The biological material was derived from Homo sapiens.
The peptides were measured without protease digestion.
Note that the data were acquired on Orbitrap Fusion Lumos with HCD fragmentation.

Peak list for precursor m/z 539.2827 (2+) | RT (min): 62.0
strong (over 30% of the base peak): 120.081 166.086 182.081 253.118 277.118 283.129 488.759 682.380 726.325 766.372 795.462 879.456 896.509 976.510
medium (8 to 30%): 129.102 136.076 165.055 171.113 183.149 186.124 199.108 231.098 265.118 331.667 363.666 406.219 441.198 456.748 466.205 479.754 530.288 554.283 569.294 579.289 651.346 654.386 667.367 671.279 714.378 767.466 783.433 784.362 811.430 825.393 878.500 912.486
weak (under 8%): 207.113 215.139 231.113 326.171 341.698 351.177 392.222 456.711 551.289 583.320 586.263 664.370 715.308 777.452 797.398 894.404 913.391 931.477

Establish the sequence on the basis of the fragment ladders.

The uncharged mass of the precursor at m/z 539.2827 (2+) is 1076.551 Da.

y series read C-terminus first; origin at water plus a proton (19.018):
y1 166.086: +147.068 = F
y 651.346: +485.260 = a stretch of undetermined residues
y 766.372: +115.026 = D
y 879.456: +113.084 = L/I
y 976.510: +97.054 = P
Last y ion to whole peptide (MH+): 101.05 = T

For the b series, read from the N-terminus and start from a proton (1.007):
b2 199.108: +198.101 = possibly P + T
b 583.320: +384.212 = a stretch of undetermined residues
b 783.433: +200.113 = possibly L/I + S, or T + V
b 912.486: +129.053 = E
Subtracting water and the last b ion from MH+: 147.06 = F

Given the precursor mass, the b ion at 583.320 and the y ion at 651.346 break bonds that are 156.10 apart: R

Sequence with mass gaps: TPLDR<gap 200.113>EF. Mass does not tell L from I, so L stands for either.

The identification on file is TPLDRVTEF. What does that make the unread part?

VT weighs 200.116, for the gap of 200.113.
Whole peptide: calculated 1076.550 Da, measured 1076.551.

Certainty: 99%
Ions assigned: imm F (120.081), y1 (166.086), a2 (171.113), b2 (199.108), internal TE (231.098), y2-18 (277.118), internal PLD (326.171), b6(2+) (341.698), b7(2+) (392.222), b8(2+) (456.748), y8-18(2+) (479.754), y8(2+) (488.759), b5 (583.320), y5 (651.346), y6 (766.372), b7 (783.433), y7 (879.456), b8 (912.486), y8 (976.510)
Likely also present: NVHDIM[Oxidation]VSF (2+, m/z 539.26): y2 (253.118), b3 (351.177), b4 (466.205), b5 (579.289), b6 (726.325), b7 (825.393)